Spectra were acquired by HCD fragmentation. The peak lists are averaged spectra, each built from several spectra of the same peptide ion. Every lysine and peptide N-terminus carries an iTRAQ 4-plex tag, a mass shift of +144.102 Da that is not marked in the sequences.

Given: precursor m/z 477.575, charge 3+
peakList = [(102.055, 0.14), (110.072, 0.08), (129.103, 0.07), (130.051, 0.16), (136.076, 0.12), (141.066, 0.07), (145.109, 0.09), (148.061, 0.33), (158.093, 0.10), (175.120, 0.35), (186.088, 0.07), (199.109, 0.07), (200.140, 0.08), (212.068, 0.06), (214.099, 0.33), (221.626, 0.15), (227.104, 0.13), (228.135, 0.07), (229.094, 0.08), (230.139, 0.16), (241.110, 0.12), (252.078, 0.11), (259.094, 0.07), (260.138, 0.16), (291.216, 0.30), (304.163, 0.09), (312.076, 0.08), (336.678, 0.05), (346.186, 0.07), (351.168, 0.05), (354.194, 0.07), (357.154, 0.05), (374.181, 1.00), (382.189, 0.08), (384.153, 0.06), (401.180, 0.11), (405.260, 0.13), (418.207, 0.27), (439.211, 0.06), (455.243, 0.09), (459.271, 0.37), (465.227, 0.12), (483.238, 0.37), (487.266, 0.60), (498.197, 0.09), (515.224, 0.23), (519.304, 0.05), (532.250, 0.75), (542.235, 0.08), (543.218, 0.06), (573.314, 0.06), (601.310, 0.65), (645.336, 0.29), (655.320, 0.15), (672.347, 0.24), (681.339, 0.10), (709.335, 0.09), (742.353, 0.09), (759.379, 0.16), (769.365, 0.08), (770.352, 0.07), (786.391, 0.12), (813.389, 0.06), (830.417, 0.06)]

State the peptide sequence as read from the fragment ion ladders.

The neutral mass calculated from the precursor m/z 477.575 and charge 3+ is 1429.703 Da.

Starting from water plus a proton (19.018), the y series reads from the C-terminus:
y1 175.120: +156.102 = R
y2 304.163: +129.043 = E
y3 418.207: +114.044 = N
y4 532.250: +114.043 = N
y5 645.336: +113.086 = L/I
y6 759.379: +114.043 = N
y7 830.417: +71.038 = A
What is left from the last y ion to MH+: 600.29 = a stretch of undetermined residues

b series from the N-terminal end, starting value H+ (1.007):
b1 260.138: +259.131 = D with the terminal +144.10
b2 374.181: +114.043 = N
b3 487.266: +113.085 = L/I
b4 601.310: +114.044 = N
b5 672.347: +71.037 = A
b6 786.391: +114.044 = N

Answer: the peptide is DNINANINNER, with calculated mass 1429.703 Da. The steps do not tell L from I, so the letters chosen there are not shown by the ladders.

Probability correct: 0.99
Peaks accounted for: b2 (374.181), y4 (532.250), b4 (601.310), b3 (487.266), a3 (459.271), y1 (175.120), y5 (645.336), y3 (418.207), b5 (672.347), y4-NH3 (515.224), b1 (260.138), y6 (759.379), b5-NH3 (655.320), immonium E (102.055), b6 (786.391), y3-NH3 (401.180), y1-NH3 (158.093), y2 (304.163), intact tag (145.109), y6-NH3 (742.353), b6-NH3 (769.365), internal NI-CO (200.140), internal NN (229.094), internal NA (186.088), a2 (346.186), internal NI (228.135), y7 (830.417), a4 (573.314), y7-NH3 (813.389), b2-NH3 (357.154)